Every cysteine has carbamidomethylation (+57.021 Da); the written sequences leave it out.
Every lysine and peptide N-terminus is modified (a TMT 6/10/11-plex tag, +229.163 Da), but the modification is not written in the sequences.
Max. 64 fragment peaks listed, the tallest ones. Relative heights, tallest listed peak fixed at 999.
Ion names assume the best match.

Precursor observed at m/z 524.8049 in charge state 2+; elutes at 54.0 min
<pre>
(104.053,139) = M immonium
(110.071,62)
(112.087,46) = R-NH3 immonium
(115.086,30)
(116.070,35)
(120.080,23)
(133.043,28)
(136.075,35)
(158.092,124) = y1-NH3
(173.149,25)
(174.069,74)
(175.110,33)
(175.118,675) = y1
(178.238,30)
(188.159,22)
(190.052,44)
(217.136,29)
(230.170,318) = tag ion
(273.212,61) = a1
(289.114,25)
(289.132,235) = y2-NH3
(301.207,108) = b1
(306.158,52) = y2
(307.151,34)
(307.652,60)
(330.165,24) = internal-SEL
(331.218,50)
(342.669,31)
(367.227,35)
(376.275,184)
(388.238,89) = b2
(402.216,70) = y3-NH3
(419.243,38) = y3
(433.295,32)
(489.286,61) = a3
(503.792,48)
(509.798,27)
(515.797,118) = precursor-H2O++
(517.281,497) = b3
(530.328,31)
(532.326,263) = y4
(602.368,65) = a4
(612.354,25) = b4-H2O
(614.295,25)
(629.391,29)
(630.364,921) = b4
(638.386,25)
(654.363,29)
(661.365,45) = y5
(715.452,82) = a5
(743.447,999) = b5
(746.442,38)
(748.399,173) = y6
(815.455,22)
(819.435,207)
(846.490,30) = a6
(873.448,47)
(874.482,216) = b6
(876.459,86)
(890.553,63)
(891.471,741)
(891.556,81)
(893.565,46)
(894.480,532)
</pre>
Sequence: ASELLMR
Reliability: 99%
Could also be: none
Modifications: only the fixed ones | Molecular formula: C42[13C]4H82N11[15N]O13S | Monoisotopic mass: 1047.5950 Da | Mass error: +0.3 ppm | Explained intensity: 65% | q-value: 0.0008 | From protein: Spectrin beta chain (SPTBN1, A0ABI7VQT8) | Protein positions: 1264-1270 | Observed mass: 1047.595 Da | Residues the ladder does not order: none

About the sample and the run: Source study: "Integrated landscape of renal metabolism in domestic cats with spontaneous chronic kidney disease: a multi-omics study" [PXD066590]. Species of origin: Felis catus. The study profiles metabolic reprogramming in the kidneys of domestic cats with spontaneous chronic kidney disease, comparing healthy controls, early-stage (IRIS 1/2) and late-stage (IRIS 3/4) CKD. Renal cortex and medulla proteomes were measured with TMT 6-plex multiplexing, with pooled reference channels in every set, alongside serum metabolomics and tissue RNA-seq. The peptides come from proteins digested with trypsin. Measured on Orbitrap Fusion Lumos.